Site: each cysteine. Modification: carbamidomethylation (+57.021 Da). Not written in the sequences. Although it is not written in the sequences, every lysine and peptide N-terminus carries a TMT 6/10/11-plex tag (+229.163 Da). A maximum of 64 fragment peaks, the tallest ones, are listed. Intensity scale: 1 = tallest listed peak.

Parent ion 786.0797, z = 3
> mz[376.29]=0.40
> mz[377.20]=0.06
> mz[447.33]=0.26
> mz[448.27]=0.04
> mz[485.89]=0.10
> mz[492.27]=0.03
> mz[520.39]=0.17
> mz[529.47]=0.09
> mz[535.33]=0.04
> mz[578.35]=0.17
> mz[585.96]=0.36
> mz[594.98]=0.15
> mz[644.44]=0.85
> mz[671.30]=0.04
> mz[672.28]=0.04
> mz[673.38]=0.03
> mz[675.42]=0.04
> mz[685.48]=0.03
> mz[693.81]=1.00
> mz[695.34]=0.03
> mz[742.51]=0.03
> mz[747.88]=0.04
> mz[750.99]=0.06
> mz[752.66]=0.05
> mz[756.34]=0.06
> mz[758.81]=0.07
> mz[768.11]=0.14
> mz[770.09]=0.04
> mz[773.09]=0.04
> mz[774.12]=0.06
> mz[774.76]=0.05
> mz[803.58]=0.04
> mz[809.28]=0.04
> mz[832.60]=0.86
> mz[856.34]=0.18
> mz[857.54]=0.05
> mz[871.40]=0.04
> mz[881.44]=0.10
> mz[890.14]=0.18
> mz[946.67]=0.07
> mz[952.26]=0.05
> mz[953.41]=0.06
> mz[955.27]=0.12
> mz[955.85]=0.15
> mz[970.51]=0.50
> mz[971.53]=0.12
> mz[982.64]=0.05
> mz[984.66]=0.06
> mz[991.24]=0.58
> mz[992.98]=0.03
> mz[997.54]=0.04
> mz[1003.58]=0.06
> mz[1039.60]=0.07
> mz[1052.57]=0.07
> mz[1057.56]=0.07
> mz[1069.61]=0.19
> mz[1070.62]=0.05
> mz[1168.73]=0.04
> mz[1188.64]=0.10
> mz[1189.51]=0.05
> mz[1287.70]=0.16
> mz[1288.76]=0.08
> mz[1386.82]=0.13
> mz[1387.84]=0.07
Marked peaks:
376.29 y1
377.20 y1 isotope
447.33 y2
448.27 y2 isotope
485.89 y6(2+) or b7(2+)
520.39 b8-H2O(2+)
529.47 b8(2+)
535.33 y7(2+)
578.35 y3
585.96 b9-H2O(2+)
594.98 b9(2+)
644.44 b10(2+)
675.42 y4-H2O
693.81 y10(2+) or b11(2+)
750.99 b12(2+)
756.34 b5
832.60 b13(2+)
871.40 b6
890.14 b14(2+)
955.85 b15(2+)
970.51 y6
971.53 y6 isotope
991.24 b16(2+)
1039.60 b8-H2O
1052.57 y7-NH3
1057.56 b8
1069.61 y7
1070.62 y7 isotope
1168.73 y8
1188.64 b9
1189.51 b9 isotope
1287.70 b10
1288.76 b10 isotope
1386.82 b11 or y10
Rank 1: GIDIQDVSMVVNYDMAK
Reliability: 0.99
Modified residues: only the fixed ones
Chemical formula: C97[13C]8H172N22[15N]2O32S2
Precursor mass error: -2.0 ppm
Bond coverage: 11 of 16
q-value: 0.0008
Source protein: Probable ATP-dependent RNA helicase DDX23 (Ddx23, D3Z0M9)
Protein positions: 726-742
Order not shown by the fragments: G1-Q5, V7-S8

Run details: Sample from Mus musculus. Sample conditions: strain: embryonic stem cells; material: cells; extract: CAPTURE2.0 biotin pull-down (biotinylated dCas9 with MIR-targeting sgRNAs). Digestion enzyme: trypsin. Fragmentation: CID; instrument: Orbitrap Eclipse. MS2 resolution: low (0.5 m/z tolerance).